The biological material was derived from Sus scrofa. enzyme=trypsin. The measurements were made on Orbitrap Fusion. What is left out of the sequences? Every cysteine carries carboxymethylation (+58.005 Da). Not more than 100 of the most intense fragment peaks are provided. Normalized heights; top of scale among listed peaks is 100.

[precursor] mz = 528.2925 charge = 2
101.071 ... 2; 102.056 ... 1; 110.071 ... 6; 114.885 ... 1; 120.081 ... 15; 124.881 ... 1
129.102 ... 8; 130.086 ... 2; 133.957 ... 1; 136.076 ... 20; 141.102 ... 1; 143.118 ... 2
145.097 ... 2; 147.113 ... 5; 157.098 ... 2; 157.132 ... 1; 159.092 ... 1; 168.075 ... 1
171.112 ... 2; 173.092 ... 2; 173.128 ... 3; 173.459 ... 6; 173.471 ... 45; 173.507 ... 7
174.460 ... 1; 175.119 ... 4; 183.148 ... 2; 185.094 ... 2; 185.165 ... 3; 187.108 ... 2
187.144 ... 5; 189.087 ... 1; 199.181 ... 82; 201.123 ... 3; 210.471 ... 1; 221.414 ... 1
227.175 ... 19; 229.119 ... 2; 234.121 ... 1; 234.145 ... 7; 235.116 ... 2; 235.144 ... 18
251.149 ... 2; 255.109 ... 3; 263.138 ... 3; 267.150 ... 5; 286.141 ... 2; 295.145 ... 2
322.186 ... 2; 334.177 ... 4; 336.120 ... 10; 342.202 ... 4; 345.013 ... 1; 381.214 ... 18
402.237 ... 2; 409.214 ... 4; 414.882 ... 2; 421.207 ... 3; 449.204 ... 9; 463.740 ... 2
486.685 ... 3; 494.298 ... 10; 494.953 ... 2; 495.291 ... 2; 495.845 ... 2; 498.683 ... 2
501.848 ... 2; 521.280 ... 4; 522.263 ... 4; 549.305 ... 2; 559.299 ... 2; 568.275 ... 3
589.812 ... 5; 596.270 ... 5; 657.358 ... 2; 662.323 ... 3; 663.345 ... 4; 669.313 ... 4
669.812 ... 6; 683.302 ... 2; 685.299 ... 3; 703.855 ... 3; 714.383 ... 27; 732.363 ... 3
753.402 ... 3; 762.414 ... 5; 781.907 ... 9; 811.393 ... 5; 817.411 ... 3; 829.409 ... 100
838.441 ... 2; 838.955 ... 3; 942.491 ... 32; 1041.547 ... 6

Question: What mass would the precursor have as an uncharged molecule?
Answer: Neutral mass: 1054.570 Da; formula: (m/z − 1.00728) × 2.

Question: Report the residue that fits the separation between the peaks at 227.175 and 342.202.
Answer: Peak-to-peak difference 115.027; matches aspartate (D), residue mass 115.027.

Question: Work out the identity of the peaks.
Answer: 147.113 -> y1 +K, 234.145 -> y2 +S, 381.214 -> y3 +F, 494.298 -> y4 +L, 657.358 -> y5 +Y, 714.383 -> y6 +G, 829.409 -> y7 +D, 942.491 -> y8 +L, 227.175 -> b2 +IL, 342.202 -> b3 +D, 129.102 -> y1-H2O, 130.086 -> y1-NH3, 811.393 -> y7-H2O, 199.181 -> a2, 201.123 -> internal-LD-CO, 229.119 -> internal-LD, 286.141 -> internal-LDG, 334.177 -> internal-GYL, 336.120 -> internal-DGY, 449.204 -> internal-LDGY, 120.081 -> Imm-F, 136.076 -> Imm-Y

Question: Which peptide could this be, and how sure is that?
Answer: ILDGYLFSK, probability 99%

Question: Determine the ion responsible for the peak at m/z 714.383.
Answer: At m/z 714.383 the ion is y6, which denotes the last 6 residues (GYLFSK), charge 1+.

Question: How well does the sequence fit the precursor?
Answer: Theoretical m/z = 528.2922, thus error = +0.5 ppm.

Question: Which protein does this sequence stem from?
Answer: Maltase-glucoamylase (MGAM, A0A4X1V3Y2), residues 525 to 533 (shared; other genes: 7).

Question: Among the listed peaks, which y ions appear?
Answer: y1, y2, y3, y4, y5, y6, y7 and y8.